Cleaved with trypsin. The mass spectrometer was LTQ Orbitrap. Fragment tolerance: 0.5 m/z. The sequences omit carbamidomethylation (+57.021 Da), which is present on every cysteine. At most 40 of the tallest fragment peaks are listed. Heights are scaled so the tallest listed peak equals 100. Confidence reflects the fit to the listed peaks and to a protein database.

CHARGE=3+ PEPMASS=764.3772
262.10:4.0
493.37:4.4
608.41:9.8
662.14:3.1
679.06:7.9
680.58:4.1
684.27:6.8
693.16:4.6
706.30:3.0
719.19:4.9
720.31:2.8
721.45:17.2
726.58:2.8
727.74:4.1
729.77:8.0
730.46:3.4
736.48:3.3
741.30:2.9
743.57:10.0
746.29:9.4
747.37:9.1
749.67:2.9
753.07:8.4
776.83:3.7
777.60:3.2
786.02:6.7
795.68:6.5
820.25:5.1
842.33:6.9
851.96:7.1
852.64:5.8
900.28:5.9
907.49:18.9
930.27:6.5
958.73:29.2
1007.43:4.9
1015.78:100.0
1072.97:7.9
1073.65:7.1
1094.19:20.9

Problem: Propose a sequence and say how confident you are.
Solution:
1) NFNGGVLMVSHDISVIDSVCK (prob. 99%)

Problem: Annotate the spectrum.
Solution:
- b2, 262.10
- y4, 493.37
- y5, 608.41
- y12(2+), 680.58
- b13(2+), 693.16
- y6, 721.45
- y13(2+), 729.77
- b14(2+), 736.48
- b15(2+), 786.02
- y14(2+), 795.68
- y15(2+), 851.96
- b17(2+), 900.28
- y8, 907.49
- y17(2+), 930.27
- y18(2+), 958.73
- y19(2+), 1015.78
- b20(2+), 1072.97

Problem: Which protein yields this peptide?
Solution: Protein GCN20 (GCN20, P43535), residues 695 to 715.

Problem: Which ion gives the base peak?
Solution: For m/z 1015.78, the assignment is y19(2+): the last 19 residues (NGGVLMVSHDISVIDSVCK), charge 2+.

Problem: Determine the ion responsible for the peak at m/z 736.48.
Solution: The signal at m/z 736.48 is annotated b14(2+): the first 14 residues (NFNGGVLMVSHDIS), charge 2+.

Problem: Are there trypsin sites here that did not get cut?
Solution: None.